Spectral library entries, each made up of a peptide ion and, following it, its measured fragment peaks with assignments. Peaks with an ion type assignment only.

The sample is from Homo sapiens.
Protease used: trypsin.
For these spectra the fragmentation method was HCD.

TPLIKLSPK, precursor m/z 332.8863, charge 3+
<peaks>
#1 798.548 (30) = y7
#2 685.460 (74) = y6
#3 667.449 (11) = y6-H2O
#4 572.377 (66) = y5
#5 448.301 (59) = y8++
#6 444.282 (38) = y4
#7 426.268 (13) = y4-H2O
#8 399.777 (27) = y7++
#9 343.233 (13) = y6++
#10 331.198 (49) = y3
#11 324.226 (11) = internal PLI
#12 299.204 (100) = y8+++
#13 244.165 (56) = y2
#14 226.155 (8) = y2-H2O
#15 211.144 (63) = internal PL
#16 201.123 (9) = internal LS
#17 183.149 (93) = internal PL-CO
#18 171.113 (23) = a2
#19 147.113 (37) = y1
#20 130.086 (20) = y1-NH3
#21 129.102 (73) = y1-H2O
</peaks>
Reliability: near certain, 99%